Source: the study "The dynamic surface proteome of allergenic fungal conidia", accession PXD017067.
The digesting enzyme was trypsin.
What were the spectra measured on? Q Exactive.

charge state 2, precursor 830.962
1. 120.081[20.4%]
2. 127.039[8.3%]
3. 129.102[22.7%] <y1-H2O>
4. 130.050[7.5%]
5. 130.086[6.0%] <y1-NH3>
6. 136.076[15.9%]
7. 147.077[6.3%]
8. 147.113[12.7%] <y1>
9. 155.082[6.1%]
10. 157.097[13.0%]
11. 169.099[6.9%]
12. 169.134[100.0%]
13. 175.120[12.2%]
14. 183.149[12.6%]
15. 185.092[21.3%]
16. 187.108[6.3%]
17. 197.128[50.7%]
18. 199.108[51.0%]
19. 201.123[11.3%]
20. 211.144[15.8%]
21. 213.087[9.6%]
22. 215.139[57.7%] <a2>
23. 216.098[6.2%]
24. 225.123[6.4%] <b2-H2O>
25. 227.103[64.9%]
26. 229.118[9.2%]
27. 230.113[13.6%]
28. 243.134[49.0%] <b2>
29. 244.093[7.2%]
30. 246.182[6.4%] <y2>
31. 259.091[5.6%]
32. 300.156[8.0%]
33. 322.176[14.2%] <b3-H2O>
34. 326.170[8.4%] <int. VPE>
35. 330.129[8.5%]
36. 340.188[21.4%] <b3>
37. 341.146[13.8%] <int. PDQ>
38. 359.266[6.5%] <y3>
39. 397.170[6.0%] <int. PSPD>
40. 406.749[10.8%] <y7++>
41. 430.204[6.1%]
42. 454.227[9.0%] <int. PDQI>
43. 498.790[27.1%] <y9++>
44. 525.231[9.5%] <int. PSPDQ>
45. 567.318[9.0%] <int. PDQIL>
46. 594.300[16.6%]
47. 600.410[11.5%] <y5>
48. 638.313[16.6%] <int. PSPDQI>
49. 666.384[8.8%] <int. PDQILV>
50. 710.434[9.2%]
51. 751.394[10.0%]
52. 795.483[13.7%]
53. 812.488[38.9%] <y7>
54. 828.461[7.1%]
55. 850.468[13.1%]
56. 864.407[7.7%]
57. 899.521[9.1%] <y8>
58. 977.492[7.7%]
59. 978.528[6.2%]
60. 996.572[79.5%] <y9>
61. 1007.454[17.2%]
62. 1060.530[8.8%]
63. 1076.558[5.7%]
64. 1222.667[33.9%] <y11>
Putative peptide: EIPVPEPSPDQILVK
How sure: 0.99
Modifications: none
Measured neutral mass: 1659.909 Da
Residues the ladder does not order: E1-I2, P5-E6, P9-D10, Q11-I12